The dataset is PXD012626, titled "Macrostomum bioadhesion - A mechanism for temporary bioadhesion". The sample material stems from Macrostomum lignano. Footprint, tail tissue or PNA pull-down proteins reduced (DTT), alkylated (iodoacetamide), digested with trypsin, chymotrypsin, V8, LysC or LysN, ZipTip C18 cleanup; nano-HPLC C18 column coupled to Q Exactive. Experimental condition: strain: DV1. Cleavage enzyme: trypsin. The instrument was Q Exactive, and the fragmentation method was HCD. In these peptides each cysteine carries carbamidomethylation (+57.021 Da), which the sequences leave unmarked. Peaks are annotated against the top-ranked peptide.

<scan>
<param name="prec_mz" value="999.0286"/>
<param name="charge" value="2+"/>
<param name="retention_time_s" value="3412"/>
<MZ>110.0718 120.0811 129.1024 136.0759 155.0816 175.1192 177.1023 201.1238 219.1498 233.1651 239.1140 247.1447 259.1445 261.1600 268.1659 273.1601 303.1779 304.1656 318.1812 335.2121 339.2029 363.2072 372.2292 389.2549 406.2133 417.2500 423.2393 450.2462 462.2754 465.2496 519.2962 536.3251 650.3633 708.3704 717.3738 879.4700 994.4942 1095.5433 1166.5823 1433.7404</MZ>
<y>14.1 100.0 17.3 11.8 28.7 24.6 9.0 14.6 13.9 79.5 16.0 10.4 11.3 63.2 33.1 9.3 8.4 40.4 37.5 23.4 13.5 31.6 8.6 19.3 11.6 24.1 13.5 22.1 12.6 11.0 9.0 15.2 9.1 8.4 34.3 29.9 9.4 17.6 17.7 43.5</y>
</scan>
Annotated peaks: 175.1192 y1+ | 303.1779 y2+ | 450.2462 y3+ | 650.3633 y5+ | 879.4700 y7+ | 994.4942 y8+ | 1095.5433 y9+ | 1166.5823 y10+ | 1433.7404 y13+ | 717.3738 y13++ | 261.1600 b2+ | 417.2500 b4+ | 708.3704 y13-H2O++ | 233.1651 a2+ | 389.2549 a4+ | 155.0816 internal PG | 201.1238 internal TV | 219.1498 internal FV-CO | 247.1447 internal FV | 268.1659 internal PGL | 304.1656 internal FVG | 339.2029 internal PGLA | 120.0811 immonium F
Match: LFVGFPGLATDTQTVFQR [98%]
Modifications: none
Calculated monoisotopic mass: 1996.0418 Da
Precursor error: +0.4 ppm
Share of listed intensity explained: 72%
Bonds covered: 11 of 17